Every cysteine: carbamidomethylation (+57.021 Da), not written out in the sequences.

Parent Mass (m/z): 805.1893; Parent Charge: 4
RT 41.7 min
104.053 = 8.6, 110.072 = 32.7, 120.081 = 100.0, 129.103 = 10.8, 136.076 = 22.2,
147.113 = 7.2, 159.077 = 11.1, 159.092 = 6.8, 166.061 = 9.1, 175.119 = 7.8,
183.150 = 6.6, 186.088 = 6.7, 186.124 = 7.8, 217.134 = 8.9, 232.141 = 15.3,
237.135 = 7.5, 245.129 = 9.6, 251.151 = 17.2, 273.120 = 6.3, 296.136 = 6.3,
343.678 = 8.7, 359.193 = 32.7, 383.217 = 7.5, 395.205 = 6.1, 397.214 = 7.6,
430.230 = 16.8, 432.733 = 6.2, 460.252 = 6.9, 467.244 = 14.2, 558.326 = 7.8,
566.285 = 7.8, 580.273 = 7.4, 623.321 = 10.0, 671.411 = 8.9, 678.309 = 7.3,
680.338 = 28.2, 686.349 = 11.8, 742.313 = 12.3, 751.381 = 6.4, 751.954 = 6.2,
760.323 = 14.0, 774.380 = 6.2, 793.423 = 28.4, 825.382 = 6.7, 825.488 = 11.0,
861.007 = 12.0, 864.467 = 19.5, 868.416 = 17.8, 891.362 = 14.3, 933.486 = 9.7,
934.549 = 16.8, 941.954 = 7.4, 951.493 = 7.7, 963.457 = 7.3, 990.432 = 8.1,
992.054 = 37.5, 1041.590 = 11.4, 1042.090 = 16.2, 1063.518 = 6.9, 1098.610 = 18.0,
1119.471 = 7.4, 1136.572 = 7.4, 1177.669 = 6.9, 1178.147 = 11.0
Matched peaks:
  147.113 y1 +K
  359.193 y3 +PD
  430.230 y4 +A
  558.326 y5 +K
  671.411 y6 +L
  751.954 y13^2+
  825.488 y14^2+ +F
  861.007 y15^2+ +A
  992.054 y17^2+ +DF
  1041.590 y18^2+ +V
  1098.610 y19^2+ +N
  159.077 b2 +GT
  296.136 b3 +H
  395.205 b4 +V
  623.321 b6 +DL
  680.338 b7 +G
  793.423 b8 +L
  397.214 b8^2+
  864.467 b9 +A
  432.733 b9^2+
  951.493 b10 +S
  1136.572 b12 +AN
  129.103 y1-H2O
  933.486 b10-H2O
  467.244 b10-H2O^2+
  186.088 int. AN
  237.135 int. HV
  273.120 int. SAN
  110.072 imm(H)
  120.081 imm(F)
  136.076 imm(Y)
  1042.090 y18^2+ iso1
Call: GTHVDLGLASANVDFAFSLYKQLVLKAPDK, probability 0.99
Modifications: none; Protein match: Alpha-1-antichymotrypsin (SERPINA3, P01011); Residues: 42-71; Species: Homo sapiens; Measured neutral mass: 3216.728 Da; Order taken from the database: G1-T2, D5-L6, D14-F15, S18-V24, P28-D29

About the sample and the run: organism=Homo sapiens. Recorded for this sample: material: blood plasma. Proteins were cut into peptides with trypsin. Fragmentation: HCD.